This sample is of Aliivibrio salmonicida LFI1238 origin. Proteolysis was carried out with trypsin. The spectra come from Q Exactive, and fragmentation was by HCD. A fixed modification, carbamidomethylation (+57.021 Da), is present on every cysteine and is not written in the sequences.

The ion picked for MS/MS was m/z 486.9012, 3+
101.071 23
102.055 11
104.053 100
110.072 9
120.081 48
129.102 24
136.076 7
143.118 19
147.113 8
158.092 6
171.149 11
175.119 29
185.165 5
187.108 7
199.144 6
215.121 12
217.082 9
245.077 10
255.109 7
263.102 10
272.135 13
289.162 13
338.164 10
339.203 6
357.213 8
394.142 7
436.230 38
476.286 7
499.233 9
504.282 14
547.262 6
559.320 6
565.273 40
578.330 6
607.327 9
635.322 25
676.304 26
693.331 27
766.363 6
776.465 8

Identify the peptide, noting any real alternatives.
KLDFMMQEFNR
Assignment confidence: 0.99
Other possibilities: none

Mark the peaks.
mz,ion
104.05,immonium M
120.08,immonium F
565.27,y4
436.23,y3
175.12,y1
693.33,y5
676.30,y5-NH3
635.32,b5
101.07,immonium Q
504.28,b4
289.16,y2
272.14,y2-NH3
102.06,immonium E
263.10,int(DF)
338.16,y5-H2O(2+)
607.33,a5
357.21,b3
394.14,int(DFM)
476.29,a4
339.20,b3-H2O
547.26,y4-H2O
158.09,y1-NH3
766.36,b6

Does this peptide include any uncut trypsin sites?
Uncut after K1; total 1.

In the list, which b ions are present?
b3, b4, b5 and b6.

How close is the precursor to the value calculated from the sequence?
Calc. m/z 486.9005, error +1.5 ppm.

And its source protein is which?
Outer membrane protein (VSAL_I0208, B6EPJ0), residues 241 to 251.